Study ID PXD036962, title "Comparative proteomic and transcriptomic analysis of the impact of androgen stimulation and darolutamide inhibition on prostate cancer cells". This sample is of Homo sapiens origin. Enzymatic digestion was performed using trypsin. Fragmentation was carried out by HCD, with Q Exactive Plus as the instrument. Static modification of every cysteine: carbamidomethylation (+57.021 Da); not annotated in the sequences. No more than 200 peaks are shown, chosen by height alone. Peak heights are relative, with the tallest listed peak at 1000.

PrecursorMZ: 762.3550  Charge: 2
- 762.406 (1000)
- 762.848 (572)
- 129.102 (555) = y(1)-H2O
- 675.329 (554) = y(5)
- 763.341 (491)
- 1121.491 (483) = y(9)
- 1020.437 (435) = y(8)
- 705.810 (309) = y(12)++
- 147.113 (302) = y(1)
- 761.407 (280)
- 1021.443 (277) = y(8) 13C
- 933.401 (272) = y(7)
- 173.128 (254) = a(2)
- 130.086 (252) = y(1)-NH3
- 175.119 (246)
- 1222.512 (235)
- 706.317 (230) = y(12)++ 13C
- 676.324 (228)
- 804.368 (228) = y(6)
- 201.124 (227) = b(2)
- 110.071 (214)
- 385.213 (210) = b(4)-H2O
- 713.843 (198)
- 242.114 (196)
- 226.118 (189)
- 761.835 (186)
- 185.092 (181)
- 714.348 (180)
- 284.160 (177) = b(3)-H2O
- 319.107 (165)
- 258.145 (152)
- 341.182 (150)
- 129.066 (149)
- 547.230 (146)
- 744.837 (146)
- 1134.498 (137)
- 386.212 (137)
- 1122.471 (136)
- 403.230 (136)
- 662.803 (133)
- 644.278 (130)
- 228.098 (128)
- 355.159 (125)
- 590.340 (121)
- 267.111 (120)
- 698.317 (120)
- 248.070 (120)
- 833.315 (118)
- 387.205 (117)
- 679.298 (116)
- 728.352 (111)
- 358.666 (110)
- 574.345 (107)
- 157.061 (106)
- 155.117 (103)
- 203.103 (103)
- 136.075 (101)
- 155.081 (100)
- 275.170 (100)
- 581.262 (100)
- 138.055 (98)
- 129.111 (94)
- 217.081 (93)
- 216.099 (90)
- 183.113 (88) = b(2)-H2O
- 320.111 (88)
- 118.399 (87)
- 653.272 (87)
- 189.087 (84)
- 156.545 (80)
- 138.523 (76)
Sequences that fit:
1. ISTTTSEEPCRDK: firm, 99%
Mods: only the fixed ones | Theoretical neutral mass: 1522.6933 Da | Precursor mass error: +1.4 ppm | Bonds covered: 8 of 12 | Organism: Homo sapiens | Neutral mass: 1522.695 Da | Residues the ladder does not order: P9-D12